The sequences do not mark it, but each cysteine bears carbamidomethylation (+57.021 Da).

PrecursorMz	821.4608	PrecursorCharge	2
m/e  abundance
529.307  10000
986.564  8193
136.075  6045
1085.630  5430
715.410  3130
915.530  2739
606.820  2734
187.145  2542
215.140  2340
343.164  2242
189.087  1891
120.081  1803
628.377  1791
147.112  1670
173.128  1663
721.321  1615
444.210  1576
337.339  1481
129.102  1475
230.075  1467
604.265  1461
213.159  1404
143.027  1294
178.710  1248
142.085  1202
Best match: TLNDLVASISVPISGR, 99%
Calculated mass: 1640.9097 Da
Error: -1.6 ppm
Intensity explained: 63%
Bonds covered: 8 of 15
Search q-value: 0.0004
Protein: JmjC domain-containing protein (TRIADDRAFT_63974, B3RX21)
Residues: 374-389
Labelled peaks:
* 529.31 = y5+
* 628.38 = y6+
* 715.41 = y7+
* 915.53 = y9+
* 986.56 = y10+
* 1085.63 = y11+
* 215.14 = b2+
* 444.21 = b4+
* 187.15 = a2+
* 213.16 = int(LV)
* 230.08 = int(ND)
* 343.16 = int(LND)

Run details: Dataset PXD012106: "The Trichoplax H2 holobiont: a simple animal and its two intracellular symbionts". Sample: Trichoplax sp. H2. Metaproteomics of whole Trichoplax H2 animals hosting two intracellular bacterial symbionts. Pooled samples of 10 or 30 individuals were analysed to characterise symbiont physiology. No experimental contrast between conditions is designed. Sample conditions: material: whole animals. The peptides come from proteins digested with trypsin. The instrument was Q Exactive, and the fragmentation method was HCD.